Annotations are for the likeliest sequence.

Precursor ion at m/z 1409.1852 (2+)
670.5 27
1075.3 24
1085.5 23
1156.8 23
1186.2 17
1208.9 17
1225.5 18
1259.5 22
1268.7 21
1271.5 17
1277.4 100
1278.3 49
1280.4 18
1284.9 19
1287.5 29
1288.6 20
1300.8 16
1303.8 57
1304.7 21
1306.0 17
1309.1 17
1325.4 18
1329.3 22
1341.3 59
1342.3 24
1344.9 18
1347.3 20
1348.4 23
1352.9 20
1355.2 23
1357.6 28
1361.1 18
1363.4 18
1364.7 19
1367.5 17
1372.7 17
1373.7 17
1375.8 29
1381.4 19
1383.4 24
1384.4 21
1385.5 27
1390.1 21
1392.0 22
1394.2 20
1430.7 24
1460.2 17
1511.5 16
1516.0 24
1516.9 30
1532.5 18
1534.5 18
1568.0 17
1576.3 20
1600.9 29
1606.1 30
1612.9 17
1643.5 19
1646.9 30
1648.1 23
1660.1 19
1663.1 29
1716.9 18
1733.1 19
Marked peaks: 670.5 y(6), 1085.5 y(10), 1156.8 y(11) +A, 1303.8 y(12) +F, 1516.0 y(14) +VL, 1646.9 y(15) +M, 1277.4 y(24)^2+, 1733.1 b(16), 1304.7 y(12) M+1
Best candidate: YTPC[Carbamidomethyl]GAGSYTIMVLFADQATPTSPIR, 0.90
Modified residues: carbamidomethylation on C4 | Formula: C125H193N31O39S2 | Explained intensity: 21% | Bond coverage: 7 of 25 | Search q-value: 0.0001 | From protein: Filamin A (Flna, A0A8I5ZV49) | Position in protein: 838-863 | Species: Rattus norvegicus | Order not fixed by the main ion series: Y1-T2, P3-I11, V13-L14, D17-T20, P21-R26

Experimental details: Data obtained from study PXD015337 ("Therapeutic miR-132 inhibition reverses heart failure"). Organism(s): Rattus norvegicus. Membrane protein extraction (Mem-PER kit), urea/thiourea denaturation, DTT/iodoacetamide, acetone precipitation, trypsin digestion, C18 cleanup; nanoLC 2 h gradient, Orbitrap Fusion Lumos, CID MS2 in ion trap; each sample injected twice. The sample: material: neonatal rat cardiomyocytes, membrane protein fraction. Proteins were digested with trypsin. The data come from Orbitrap Fusion Lumos. Fragment masses are of low resolution, good to about 0.5 m/z.